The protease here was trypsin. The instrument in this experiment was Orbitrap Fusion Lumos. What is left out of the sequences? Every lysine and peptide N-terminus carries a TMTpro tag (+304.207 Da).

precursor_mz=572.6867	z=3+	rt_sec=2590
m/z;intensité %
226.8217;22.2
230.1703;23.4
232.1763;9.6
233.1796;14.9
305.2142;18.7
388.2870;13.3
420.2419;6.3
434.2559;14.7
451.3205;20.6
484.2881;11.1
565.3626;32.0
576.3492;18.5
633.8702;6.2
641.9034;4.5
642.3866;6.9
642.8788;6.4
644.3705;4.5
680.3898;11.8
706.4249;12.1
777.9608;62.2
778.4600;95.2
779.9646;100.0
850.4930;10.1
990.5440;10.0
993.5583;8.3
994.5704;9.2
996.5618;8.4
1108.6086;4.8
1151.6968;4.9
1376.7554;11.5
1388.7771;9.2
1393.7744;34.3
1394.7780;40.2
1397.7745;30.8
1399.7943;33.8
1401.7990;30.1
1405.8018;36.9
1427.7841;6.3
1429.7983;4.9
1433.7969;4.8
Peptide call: EKGLDNK (prob. 90%)
Mods: only the fixed ones
Formula: C57[13C]21H133N13[15N]6O22
Calculated monoisotopic mass: 1715.0399 Da
Precursor error: -1.0 ppm
Share of listed intensity explained: 17%
Bond coverage: 5 of 6
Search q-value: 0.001
Labelled peaks: 305.21: intact tag, 434.26: b1, 451.32: y1, 565.36: y2, 576.35: b5^2+, 641.90: y6^2+, 680.39: y3, 850.49: y5, 1151.70: b5